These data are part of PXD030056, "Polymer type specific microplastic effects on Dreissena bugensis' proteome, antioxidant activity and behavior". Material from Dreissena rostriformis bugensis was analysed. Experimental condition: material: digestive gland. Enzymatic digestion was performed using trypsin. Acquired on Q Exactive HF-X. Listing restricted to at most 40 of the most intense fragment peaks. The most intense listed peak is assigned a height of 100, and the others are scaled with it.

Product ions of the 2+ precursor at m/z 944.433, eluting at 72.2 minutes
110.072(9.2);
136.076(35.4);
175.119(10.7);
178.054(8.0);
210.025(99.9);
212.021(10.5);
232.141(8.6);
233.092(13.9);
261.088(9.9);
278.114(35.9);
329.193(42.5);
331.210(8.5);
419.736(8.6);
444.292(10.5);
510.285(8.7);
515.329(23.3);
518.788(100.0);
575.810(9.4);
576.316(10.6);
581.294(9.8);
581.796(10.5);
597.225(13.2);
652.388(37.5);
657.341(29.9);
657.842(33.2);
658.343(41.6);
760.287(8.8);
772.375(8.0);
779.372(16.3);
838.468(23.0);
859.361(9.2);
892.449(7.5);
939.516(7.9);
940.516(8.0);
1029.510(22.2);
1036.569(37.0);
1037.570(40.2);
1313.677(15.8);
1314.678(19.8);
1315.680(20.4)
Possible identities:
  TNEHDYVHISFTDGPR - 0.99
Formula: C82H118N24O28
Explained intensity: 21%
Bonds covered: 8 of 15
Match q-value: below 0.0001
Measured neutral mass: 1886.851 Da
Interpreted peaks:
110.072(9.2) H immonium;
136.076(35.4) Y immonium;
175.119(10.7) y1+;
178.054(8.0) n/a;
210.025(99.9) n/a;
212.021(10.5) n/a;
232.141(8.6) n/a;
233.092(13.9) n/a;
261.088(9.9) n/a;
278.114(35.9) n/a;
329.193(42.5) y3+;
331.210(8.5) n/a;
419.736(8.6) n/a;
444.292(10.5) n/a;
510.285(8.7) n/a;
515.329(23.3) n/a;
518.788(100.0) n/a;
575.810(9.4) n/a;
576.316(10.6) n/a;
581.294(9.8) n/a;
581.796(10.5) n/a;
597.225(13.2) b5+;
652.388(37.5) n/a;
657.341(29.9) n/a;
657.842(33.2) n/a;
658.343(41.6) n/a;
760.287(8.8) b6+;
772.375(8.0) y13++;
779.372(16.3) y7+;
838.468(23.0) n/a;
859.361(9.2) b7+;
892.449(7.5) y8+;
939.516(7.9) n/a;
940.516(8.0) n/a;
1029.510(22.2) y9+;
1036.569(37.0) n/a;
1037.570(40.2) n/a;
1313.677(15.8) n/a;
1314.678(19.8) n/a;
1315.680(20.4) n/a